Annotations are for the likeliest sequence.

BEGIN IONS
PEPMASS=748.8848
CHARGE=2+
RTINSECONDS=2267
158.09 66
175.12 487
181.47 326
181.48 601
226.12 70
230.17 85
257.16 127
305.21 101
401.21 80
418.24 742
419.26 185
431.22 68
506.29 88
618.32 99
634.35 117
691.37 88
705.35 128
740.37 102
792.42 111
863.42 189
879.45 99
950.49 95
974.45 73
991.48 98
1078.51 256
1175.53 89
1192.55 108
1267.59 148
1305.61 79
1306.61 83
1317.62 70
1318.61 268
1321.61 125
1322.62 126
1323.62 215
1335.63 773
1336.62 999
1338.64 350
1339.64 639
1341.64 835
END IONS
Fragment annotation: 175.12 = y1 +R | 418.24 = y4 +GSV | 618.32 = y6 +AE | 705.35 = y7 +S | 863.42 = y9 +GT | 991.48 = y10 +Q | 1078.51 = y11 +S | 419.26 = b1 +[+304.2071]-N | 506.29 = b2 +S | 634.35 = b3 +Q | 691.37 = b4 +G | 792.42 = b5 +T | 879.45 = b6 +S | 950.49 = b7 +A | 158.09 = y1-NH3 | 257.16 = y2-NH3 | 401.21 = y4-NH3 | 974.45 = y10-NH3 | 1305.61 = b11-NH3 | 740.37 = parent-NH3^2+ | 305.21 = whole tag | 1306.61 = b11-NH3 isotope
Proposed peptide: [+304.2071]-NSQGTSAEGSVR
Assignment confidence: firm, 99%
Theoretical neutral mass: 1495.7551 Da
Bonds covered: 9 of 11
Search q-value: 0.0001
From protein: Golgin subfamily A member 3 (Golga3, P55937)
Location: 106-117
Species: Mus musculus
Observed mass: 1495.755 Da

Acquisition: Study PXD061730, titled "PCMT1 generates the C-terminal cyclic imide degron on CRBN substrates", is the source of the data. The study's record names Homo sapiens and Mus musculus. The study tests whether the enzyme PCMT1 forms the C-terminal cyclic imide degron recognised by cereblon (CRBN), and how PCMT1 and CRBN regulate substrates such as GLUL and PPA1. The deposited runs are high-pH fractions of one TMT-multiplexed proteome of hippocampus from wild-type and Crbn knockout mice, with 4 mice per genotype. The sample: run type: fraction series; material: hippocampus; tmt channels: wild type and Crbn knockout mice (4 each); fraction: 7. Protein cleavage by trypsin. Spectra from Orbitrap Eclipse, fragmentation method HCD.